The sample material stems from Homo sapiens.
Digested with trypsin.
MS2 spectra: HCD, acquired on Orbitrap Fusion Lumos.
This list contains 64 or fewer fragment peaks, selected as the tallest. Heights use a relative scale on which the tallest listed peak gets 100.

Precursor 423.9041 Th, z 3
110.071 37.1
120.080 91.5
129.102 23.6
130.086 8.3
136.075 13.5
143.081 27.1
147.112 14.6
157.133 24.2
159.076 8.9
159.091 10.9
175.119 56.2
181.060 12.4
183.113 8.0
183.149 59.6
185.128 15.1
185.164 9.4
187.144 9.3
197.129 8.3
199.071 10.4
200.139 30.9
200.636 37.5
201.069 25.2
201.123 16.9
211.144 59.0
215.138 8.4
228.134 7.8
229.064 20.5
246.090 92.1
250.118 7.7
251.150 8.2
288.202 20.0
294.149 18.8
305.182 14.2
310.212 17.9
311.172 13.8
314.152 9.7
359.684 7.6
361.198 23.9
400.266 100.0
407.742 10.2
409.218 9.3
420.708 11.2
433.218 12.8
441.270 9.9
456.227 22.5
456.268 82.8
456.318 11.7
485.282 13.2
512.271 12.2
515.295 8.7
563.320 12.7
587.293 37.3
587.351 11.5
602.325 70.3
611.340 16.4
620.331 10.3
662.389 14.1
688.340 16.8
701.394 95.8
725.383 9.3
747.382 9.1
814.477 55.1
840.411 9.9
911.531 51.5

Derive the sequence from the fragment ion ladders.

The precursor has m/z 423.9041 and charge 3+, which gives a neutral mass of 1268.690 Da.

y ladder as read from the C-terminus, with water plus a proton (19.018) as the base:
y1 175.119: +156.101 = R
y3 400.266: +225.147 = maybe K + P; order not shown
y4 515.295: +115.029 = D
y5 602.325: +87.030 = S
y6 701.394: +99.069 = V
y7 814.477: +113.083 = L/I
y8 911.531: +97.054 = P
The last y ion falls 358.17 short of MH+, which corresponds to a gap, not read here

Take a proton (1.007) as the start and read the b series from the N-terminus:
b2 246.090: +245.083 = maybe M + N; order not shown
b4 456.227: +210.137 = maybe L/I + P; order not shown

The complement of y 911.531 lies 113.08 from b 246.090: L/I

Sequence with mass gaps: [gap 245.083]LPLVSD[gap 225.147]R. Mass does not tell L from I, so L stands for either.

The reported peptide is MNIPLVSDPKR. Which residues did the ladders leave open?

245.083 Da is MN, whose residues add up to 245.083.
225.147 Da is PK, whose residues add up to 225.148.
Whole peptide: calculated 1268.691 Da, measured 1268.690.

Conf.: confident
Explained peaks: y1 = 175.119, y3 = 400.266, y3^2 = 200.636, y4 = 515.295, y5 = 602.325, y6 = 701.394, y7 = 814.477, y7^2 = 407.742, y8 = 911.531, y8^2 = 456.268, b2 = 246.090, b4 = 456.227, b2-NH3 = 229.064, int IP-CO = 183.149, int NI-CO = 200.139, int IP = 211.144, int NI = 228.134, int PLV = 310.212, int PLVSD = 512.271